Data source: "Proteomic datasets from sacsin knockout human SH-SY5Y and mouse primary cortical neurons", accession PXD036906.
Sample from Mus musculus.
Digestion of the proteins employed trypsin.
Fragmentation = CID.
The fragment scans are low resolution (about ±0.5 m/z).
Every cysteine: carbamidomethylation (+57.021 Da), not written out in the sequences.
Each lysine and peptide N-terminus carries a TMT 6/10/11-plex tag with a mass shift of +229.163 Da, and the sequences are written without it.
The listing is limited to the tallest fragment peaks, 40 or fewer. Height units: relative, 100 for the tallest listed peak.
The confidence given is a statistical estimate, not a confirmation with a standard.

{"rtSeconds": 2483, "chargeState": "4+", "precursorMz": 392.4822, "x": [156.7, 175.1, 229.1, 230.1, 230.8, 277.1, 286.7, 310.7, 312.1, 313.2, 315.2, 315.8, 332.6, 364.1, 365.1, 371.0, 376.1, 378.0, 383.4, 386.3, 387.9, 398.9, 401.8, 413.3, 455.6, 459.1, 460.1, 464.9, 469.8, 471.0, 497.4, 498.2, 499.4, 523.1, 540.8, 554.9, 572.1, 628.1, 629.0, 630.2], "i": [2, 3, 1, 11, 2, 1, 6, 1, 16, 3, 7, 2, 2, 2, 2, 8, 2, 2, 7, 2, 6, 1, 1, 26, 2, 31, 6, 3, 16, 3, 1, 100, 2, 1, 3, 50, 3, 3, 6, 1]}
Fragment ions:
| m/z | ion |
|---|---|
| 175.1 | y(1) +R |
| 312.1 | y(2) +H |
| 459.1 | y(3) +F |
| 230.1 | y(3)++ |
| 572.1 | y(4) +L |
| 286.7 | y(4)++ |
| 315.2 | y(5)++ +G |
| 386.3 | b(1) +R |
| 413.3 | b(6)++ |
| 469.8 | b(7)++ +L |
| 498.2 | b(8)++ +G |
| 554.9 | b(9)++ +L |
| 460.1 | y(3) isotope |
Call: RPEAAALGLFHR, probability 0.99
Elemental formula: C68[13C]4H116N21[15N]O17 | Calculated mass: 1565.8993 Da | Error: +0.2 ppm | Bonds covered: 7 of 11